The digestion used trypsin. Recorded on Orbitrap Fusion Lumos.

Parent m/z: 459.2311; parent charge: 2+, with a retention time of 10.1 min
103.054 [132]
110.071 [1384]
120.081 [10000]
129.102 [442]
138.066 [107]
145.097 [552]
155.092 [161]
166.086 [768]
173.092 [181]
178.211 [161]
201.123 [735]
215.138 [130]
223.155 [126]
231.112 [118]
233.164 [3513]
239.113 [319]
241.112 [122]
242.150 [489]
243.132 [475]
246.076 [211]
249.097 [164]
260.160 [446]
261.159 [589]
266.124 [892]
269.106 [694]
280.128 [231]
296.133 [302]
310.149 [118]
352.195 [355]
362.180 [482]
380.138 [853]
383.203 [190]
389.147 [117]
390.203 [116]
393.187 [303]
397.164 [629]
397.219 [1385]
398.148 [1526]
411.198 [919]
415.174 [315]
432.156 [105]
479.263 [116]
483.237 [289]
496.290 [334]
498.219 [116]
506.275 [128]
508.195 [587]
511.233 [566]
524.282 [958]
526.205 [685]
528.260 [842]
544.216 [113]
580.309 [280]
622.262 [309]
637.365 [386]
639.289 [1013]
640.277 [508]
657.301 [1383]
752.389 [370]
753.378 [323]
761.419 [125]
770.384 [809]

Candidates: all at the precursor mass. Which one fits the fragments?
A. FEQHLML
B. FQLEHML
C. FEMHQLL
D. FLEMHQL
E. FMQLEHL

Selected: D, FLEMHQL.

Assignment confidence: confident
Identified fragments: 110.071 imm H, 120.081 imm F, 233.164 a2, 241.112 internal MH-CO, 242.150 y2-H2O, 243.132 y2-NH3, 260.160 y2, 261.159 b2, 266.124 internal HQ, 269.106 internal MH, 380.138 internal EMH-H2O, 390.203 b3, 397.164 internal MHQ, 397.219 y3, 398.148 internal EMH, 511.233 y4-NH3, 526.205 internal EMHQ, 528.260 y4, 639.289 y5-H2O, 640.277 y5-NH3, 657.301 y5, 770.384 y6